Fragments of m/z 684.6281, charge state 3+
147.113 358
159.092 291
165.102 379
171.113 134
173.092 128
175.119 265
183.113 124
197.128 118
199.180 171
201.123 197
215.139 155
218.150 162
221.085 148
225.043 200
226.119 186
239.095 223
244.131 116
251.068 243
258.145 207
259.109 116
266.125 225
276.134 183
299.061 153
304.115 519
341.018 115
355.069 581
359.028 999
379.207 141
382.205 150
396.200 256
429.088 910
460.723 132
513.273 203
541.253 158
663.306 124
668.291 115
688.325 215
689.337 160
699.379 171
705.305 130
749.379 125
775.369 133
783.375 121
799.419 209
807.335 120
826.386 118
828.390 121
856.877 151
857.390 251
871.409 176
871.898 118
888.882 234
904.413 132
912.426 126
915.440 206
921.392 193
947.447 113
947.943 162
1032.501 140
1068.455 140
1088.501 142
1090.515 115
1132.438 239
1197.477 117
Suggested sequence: FQHQIHEFTDM[+15.9949]C[+57.0215]WEK
Posterior probability: 90%
Mods: oxidation on M11 and carbamidomethylation on C12; Calculated mass: 2050.8666 Da; Precursor mass error: -2.0 ppm; Backbone bonds with an ion: 6 of 14; Precursor neutral mass: 2050.862 Da; Residues whose order the peaks leave open: F1-Q2, H3-Q4, I5-H6, F8-W13
Fragment matches: 147.113 [y1], 1132.438 [y8], 276.134 [b2], 541.253 [b4], 396.200 [b6++], 460.723 [b7++], 888.882 [b13++], 258.145 [y2-H2O], 705.305 [y5-CH4SO], 259.109 [b2-NH3], 159.092 [Imm-W]

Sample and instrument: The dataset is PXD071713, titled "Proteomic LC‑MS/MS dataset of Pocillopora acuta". The sample is from Pocillopora acuta. The sample: material: whole larvae (pool of 10); time: stage 4 settler. The protease here was trypsin. MS instrument: Q Exactive HF | fragmentation: HCD.